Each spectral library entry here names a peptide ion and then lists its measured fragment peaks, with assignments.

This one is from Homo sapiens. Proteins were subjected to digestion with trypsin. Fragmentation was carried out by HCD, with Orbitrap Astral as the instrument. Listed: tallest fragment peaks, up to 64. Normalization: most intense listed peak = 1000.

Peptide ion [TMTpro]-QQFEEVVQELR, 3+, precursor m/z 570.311
* 110.071  146
* 120.081  714 F immonium
* 136.075  244
* 156.167  116
* 169.096  135
* 181.070  182
* 186.095  119
* 208.625  121
* 217.144  123
* 219.086  122
* 230.169  208
* 259.098  210
* 289.204  118
* 297.191  168
* 305.216  133 cleaved tag
* 315.174  150
* 324.179  149
* 332.195  132
* 358.178  132
* 400.225  121 y3-NH3
* 403.227  280
* 404.674  122
* 405.277  182 a1
* 419.673  131
* 433.272  554 b1
* 454.786  160
* 474.737  188
* 495.298  119
* 499.844  191
* 505.329  196
* 511.012  161
* 517.267  247
* 522.358  149
* 546.309  138
* 550.806  197
* 556.783  166
* 561.334  1000 b2
* 563.332  211
* 577.310  248
* 593.838  433
* 595.320  124
* 605.267  146
* 644.375  304 y5
* 645.373  309
* 666.871  183
* 684.538  745
* 685.785  280
* 732.906  134
* 749.395  115
* 763.470  137
* 775.891  181
* 827.777  416
* 837.454  200 b4
* 886.989  142
* 939.858  462
* 966.492  306 b5
* 1002.523  217
* 1026.565  131
* 1080.109  133
* 1104.888  370
* 1143.092  175
* 1220.538  128
* 1291.556  209
* 1588.902  154
Probability correct: 98%

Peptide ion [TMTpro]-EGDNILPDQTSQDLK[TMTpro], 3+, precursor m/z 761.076
* 168.113  78
* 212.104  117 int(QT-H2O)
* 213.085  236 int(PD)
* 226.080  98
* 230.113  126 int(QT)
* 230.170  78
* 299.133  72
* 305.215  222 cleaved tag
* 331.126  96 int(SQD)
* 341.145  151 int(PDQ)
* 347.173  76
* 380.162  170
* 382.171  79
* 395.240  134 y4-H2O^2
* 405.282  72
* 405.657  105
* 434.256  140 b1
* 448.263  91
* 451.317  965 y1
* 472.168  73
* 504.276  77
* 516.755  123
* 563.400  142
* 564.403  464 y2
* 566.931  177
* 588.324  110
* 606.307  408 b3
* 637.335  74
* 639.268  113
* 672.304  168
* 672.350  77
* 679.430  383 y3
* 701.873  91
* 720.350  795 b4
* 749.487  126
* 754.305  75
* 755.070  78 precursor-H2O^3
* 772.308  97
* 805.433  517 a5
* 812.111  158
* 824.619  204
* 833.434  1000 b5
* 834.452  143
* 886.474  104
* 894.521  90 y5
* 900.510  78
* 945.805  146
* 946.518  824 b6
* 951.798  502
* 962.993  106
* 1009.326  347
* 1100.057  93
* 1101.006  79
* 1101.611  102
* 1114.107  72
* 1129.001  177
* 1157.614  93
* 1202.534  106
* 1317.682  82 y9-H2O
* 1318.705  72
* 1335.701  121 y9
* 1365.767  72
* 1534.727  150
* 1765.441  91
Probability correct: 99%